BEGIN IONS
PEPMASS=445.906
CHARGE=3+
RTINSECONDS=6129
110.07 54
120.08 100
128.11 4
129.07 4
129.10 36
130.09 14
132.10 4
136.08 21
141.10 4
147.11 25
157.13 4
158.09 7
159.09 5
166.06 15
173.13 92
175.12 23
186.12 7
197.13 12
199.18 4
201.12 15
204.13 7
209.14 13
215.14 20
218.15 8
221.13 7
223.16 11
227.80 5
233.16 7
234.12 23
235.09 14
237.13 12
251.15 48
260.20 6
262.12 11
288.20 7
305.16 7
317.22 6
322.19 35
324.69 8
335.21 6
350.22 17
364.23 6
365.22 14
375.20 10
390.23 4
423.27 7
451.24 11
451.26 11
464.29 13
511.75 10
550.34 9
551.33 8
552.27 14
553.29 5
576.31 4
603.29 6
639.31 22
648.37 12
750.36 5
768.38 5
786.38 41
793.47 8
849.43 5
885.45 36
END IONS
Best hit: SLLHVFSTEFR
Est. probability: 0.99
Formula: C62H94N16O17 | Calculated monoisotopic mass: 1334.6983 Da | Bonds covered: 9 of 10 | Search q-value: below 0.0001 | Source protein: Pseudouridylate synthase RPUSD2 (Rpusd2, Q149F1) | Position in protein: 174-184 | Taxon: Mus musculus | Neutral mass: 1334.696 Da
Fragment ions:
110.07: immonium H
120.08: immonium F
158.09: y1-NH3
173.13: a2
175.12: y1
201.12: b2
209.14: internal-HV-CO
223.16: internal-LH-CO
237.13: internal-HV
251.15: internal-LH
305.16: y2-NH3
322.19: y2
350.22: internal-LHV
364.23: internal-LLH
423.27: a4
451.24: y3
451.26: b4
511.75: y8 2+
550.34: b5
552.27: y4
639.31: y5
768.38: y6-H2O
786.38: y6
885.45: y7

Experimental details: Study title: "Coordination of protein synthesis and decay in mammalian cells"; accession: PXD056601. Source organism: Mus musculus. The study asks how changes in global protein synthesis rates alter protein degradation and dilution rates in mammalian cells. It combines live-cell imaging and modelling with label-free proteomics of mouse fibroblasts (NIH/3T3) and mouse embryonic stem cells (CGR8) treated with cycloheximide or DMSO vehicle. Digestion enzyme: trypsin. Instrument: Orbitrap Exploris 480, HCD.